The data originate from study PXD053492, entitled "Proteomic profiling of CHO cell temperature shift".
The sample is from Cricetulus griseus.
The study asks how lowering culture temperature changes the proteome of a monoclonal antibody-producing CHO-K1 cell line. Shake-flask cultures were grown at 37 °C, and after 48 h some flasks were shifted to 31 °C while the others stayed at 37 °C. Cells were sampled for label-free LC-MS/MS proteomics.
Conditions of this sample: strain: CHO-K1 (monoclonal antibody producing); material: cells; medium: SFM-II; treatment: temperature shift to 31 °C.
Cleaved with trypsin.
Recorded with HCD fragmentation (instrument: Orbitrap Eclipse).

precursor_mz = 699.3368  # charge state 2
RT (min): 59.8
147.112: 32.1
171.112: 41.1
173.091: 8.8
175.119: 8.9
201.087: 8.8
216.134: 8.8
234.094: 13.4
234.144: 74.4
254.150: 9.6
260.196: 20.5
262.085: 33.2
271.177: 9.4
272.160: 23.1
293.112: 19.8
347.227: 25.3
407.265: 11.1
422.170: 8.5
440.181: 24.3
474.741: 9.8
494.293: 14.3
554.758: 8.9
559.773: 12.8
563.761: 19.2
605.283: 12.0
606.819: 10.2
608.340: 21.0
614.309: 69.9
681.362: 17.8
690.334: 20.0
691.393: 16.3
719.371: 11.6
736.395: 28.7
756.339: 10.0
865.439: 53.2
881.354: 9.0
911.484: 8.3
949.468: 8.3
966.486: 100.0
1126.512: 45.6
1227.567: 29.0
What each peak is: 147.11 [y1]; 234.14 [y2]; 347.23 [y3]; 494.29 [y4]; 608.34 [y5]; 736.40 [y6]; 865.44 [y7]; 966.49 [y8]; 1126.51 [y9]; 563.76 [y9^2+]; 1227.57 [y10]; 171.11 [b2]; 272.16 [b3]; 216.13 [y2-18]; 719.37 [y6-17]; 949.47 [y8-17]; 474.74 [y8-18^2+]; 554.76 [y9-18^2+]; 605.28 [y10-18^2+]; 254.15 [b3-18]; 690.33 [precursor-18^2+]; 262.09 [internal TC[Carbamidomethyl]]
Top hit: GLTC[Carbamidomethyl]TEQNFISK (0.99)
Modifications: carbamidomethylation on C4
Formula: C59H96N16O21S
Bond coverage: 10 of 11
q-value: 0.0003
Cleavage: one end was not made by the enzyme
Order not shown by the fragments: G1-L2